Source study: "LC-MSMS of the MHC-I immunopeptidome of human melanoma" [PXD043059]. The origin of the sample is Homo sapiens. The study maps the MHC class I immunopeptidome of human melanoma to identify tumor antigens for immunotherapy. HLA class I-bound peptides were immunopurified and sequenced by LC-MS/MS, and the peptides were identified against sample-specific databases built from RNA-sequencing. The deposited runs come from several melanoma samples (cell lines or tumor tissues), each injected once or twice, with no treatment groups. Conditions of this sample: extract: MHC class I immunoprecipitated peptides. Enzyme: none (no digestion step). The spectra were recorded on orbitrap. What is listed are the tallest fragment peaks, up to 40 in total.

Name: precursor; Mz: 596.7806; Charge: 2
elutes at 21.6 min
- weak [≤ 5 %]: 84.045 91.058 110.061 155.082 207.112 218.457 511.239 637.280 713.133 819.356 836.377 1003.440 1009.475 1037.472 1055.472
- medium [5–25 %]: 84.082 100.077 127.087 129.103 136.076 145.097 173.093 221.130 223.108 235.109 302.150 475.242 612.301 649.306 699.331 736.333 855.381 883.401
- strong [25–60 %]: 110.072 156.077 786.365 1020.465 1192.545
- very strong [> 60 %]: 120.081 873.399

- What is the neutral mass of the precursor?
  1191.547 Da, the result of (m/z minus 1.00728) times 2.

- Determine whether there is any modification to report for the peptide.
  Modifications to report: none.

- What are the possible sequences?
    ATFSSSHRYH	99%

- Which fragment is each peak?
  110.072 [immonium H] | 120.081 [immonium F] | 136.076 [immonium Y] | 145.097 [a2] | 155.082 [b2-H2O] | 156.077 [y1] | 173.093 [b2] | 207.112 [int. FS-CO] | 235.109 [int. FS] | 302.150 [b3-H2O] | 475.242 [y3] | 612.301 [y4] | 699.331 [y5] | 786.365 [y6] | 855.381 [y7-H2O] | 873.399 [y7] | 1003.440 [y8-NH3] | 1020.465 [y8] | 1192.545 [parent]

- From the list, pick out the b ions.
  b2.

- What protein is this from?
  Protein transport protein Sec31A (SEC31A, O94979), residues 61 to 70.

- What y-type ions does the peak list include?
  y1, y3, y4, y5, y6, y7 and y8.